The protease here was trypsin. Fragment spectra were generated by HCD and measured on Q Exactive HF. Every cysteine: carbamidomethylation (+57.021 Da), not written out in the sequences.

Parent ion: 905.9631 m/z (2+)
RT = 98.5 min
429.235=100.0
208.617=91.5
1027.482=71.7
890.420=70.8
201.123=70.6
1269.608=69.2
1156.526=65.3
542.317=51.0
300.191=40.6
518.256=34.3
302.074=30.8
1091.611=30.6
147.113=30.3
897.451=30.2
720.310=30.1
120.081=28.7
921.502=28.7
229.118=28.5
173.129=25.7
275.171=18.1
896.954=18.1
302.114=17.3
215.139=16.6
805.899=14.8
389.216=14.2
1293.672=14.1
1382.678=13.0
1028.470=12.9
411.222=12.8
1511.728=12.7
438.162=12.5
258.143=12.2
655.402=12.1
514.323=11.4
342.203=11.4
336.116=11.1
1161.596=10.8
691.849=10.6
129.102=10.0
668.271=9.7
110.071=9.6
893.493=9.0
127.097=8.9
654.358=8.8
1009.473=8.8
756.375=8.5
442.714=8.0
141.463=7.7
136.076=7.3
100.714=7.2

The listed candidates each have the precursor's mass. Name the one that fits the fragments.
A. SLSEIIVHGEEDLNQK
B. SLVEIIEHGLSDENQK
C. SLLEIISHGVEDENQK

SLVEIIEHGLSDENQK, candidate B.

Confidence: 99%
Peak labels: 429.235 b4+; 1027.482 y9+; 890.420 y8+; 201.123 b2+; 1269.608 y11+; 1156.526 y10+; 542.317 b5+; 300.191 b3+; 518.256 y4+; 1091.611 b10+; 147.113 y1+; 897.451 precursor-NH3++; 720.310 y6+; 921.502 b8+; 229.118 VE internal; 173.129 a2+; 275.171 y2+; 896.954 precursor-H2O++; 805.899 y14++; 389.216 y3+; 1293.672 b12+; 1382.678 y12+; 411.222 b4-H2O+; 1511.728 y13+; 258.143 y2-NH3+; 655.402 b6+; 514.323 a5+; 342.203 LVE internal; 691.849 y12++; 129.102 y1-H2O+; 110.071 immonium H; 1009.473 y9-H2O+; 756.375 y13++